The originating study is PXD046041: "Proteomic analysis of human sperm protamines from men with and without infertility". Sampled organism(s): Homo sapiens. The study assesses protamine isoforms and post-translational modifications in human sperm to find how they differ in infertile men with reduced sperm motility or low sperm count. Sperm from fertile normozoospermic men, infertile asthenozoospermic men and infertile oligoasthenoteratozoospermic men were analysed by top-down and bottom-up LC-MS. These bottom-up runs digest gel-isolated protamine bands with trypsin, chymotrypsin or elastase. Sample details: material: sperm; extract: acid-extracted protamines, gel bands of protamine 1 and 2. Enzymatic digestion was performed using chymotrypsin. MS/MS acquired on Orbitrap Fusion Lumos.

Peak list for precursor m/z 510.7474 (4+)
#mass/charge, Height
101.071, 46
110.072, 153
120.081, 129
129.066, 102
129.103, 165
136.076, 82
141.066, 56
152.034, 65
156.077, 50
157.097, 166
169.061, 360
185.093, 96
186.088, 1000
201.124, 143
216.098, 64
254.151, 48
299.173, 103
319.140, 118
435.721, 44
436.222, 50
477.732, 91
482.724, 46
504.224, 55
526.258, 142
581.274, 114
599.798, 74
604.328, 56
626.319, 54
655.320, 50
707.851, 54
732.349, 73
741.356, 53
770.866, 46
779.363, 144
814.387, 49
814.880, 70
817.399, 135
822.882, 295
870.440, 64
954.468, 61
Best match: GQLPSGSSQFPHGQKGQHY, probability 99%
Modifications: none | Chemical formula: C89H130N28O28 | Calculated monoisotopic mass: 2038.9609 Da | Error: -0.2 ppm | Share of listed intensity explained: 72% | Backbone bonds with an ion: 10 of 18 | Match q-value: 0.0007 | Precursor neutral mass: 2038.960 Da | Specificity: one end was not made by the enzyme
Assignments: [(319.140, "y_2"), (504.224, "y_4"), (817.399, "y_7"), (954.468, "y_8"), (477.732, "y_8^2+"), (526.258, "y_9^2+"), (599.798, "y_10^2+"), (779.363, "y_14^2+"), (822.882, "y_15^2+"), (581.274, "y_16^3+"), (186.088, "b_2"), (299.173, "b_3"), (169.061, "b_2-NH3"), (157.097, "internal PS-CO"), (185.093, "internal PS"), (216.098, "internal SQ"), (101.071, "Q immonium"), (110.072, "H immonium"), (120.081, "F immonium"), (136.076, "Y immonium")]